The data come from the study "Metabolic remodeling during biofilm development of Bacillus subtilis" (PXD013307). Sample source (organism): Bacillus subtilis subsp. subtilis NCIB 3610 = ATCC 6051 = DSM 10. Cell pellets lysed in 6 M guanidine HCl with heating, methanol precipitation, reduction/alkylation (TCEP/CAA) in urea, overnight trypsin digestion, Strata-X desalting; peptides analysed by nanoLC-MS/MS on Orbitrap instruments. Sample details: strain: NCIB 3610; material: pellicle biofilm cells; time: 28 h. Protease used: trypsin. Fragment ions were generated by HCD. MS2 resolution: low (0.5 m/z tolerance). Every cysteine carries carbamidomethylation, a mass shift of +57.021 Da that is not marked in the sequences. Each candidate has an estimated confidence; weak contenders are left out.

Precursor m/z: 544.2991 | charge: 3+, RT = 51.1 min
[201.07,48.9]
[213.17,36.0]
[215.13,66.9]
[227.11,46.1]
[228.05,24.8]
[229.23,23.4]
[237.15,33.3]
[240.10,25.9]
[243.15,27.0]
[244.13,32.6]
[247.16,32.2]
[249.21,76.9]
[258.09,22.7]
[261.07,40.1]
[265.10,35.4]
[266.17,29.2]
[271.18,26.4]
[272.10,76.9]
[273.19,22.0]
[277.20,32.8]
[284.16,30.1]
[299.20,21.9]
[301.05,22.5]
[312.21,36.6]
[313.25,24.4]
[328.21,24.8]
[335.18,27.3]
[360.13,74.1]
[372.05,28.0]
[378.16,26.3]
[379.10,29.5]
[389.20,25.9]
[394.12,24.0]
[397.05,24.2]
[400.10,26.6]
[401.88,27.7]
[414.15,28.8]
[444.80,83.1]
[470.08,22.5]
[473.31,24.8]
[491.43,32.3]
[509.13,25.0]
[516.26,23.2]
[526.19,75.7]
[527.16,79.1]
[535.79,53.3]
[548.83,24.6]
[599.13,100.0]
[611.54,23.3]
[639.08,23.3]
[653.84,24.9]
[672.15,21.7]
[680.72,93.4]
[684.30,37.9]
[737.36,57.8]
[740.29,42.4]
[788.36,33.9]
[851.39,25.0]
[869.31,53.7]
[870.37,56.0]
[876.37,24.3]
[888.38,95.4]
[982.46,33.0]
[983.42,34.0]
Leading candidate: SALYTLLETLHQKN
Estimated confidence: near certain
Other contenders: none found
Modifications: none | Monoisotopic mass: 1629.8726 Da | Share of listed intensity explained: 29% | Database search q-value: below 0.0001 | Protein match: Organic hydroperoxide resistance transcriptional regulator (ohrR, O34777) | Precursor neutral mass: 1629.875 Da
Fragment annotation: 243.15: y2-H2O | 244.13: a3 | 261.07: y2 | 272.10: b3 | 328.21: y8^3+ | 389.20: y3 | 509.13: y4-NH3 | 526.19: y4 | 599.13: y10^2+ | 680.72: y11^2+ | 737.36: y12^2+ | 740.29: y6 | 851.39: y7-H2O | 869.31: y7 | 982.46: y8